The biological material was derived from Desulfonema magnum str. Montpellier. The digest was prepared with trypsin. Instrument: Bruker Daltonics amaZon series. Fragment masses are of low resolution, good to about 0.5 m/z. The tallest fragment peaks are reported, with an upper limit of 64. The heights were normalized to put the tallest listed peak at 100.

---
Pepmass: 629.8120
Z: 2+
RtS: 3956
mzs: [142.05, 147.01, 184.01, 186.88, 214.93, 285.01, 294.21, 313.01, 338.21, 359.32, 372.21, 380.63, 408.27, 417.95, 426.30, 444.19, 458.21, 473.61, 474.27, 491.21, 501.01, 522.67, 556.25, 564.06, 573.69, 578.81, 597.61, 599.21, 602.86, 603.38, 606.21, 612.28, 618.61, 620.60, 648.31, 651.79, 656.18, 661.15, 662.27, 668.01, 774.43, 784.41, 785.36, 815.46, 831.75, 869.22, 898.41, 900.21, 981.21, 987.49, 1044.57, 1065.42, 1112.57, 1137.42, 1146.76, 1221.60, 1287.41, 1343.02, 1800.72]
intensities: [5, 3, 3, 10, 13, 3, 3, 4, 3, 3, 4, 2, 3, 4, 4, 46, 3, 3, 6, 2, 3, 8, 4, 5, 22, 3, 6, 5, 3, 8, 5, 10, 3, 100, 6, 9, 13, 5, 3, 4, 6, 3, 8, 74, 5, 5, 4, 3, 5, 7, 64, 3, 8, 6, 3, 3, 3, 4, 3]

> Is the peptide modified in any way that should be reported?
No, none.

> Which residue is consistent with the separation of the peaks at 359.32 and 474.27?
The two peaks differ by 114.95; this matches aspartate (D), residue mass 115.03.

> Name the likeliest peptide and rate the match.
ITGGDPDEDVLK - 99%

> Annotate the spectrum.
| m/z | ion |
|---|---|
| 620.60 | precursor-H2O²⁺ |
| 815.46 | y(7) |
| 1044.57 | y(10) |
| 444.19 | b(5) |
| 573.69 | y(11)²⁺ |
| 656.18 | b(7) |
| 522.67 | y(10)²⁺ |
| 1112.57 | b(11) |
| 785.36 | b(8) |
| 603.38 | y(5) |
| 987.49 | y(9) |
| 474.27 | y(4) |
| 426.30 | b(5)-H2O |
| 408.27 | y(7)²⁺ |
| 359.32 | y(3) |
| 147.01 | y(1) |

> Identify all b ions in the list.
b5, b7, b8 and b11.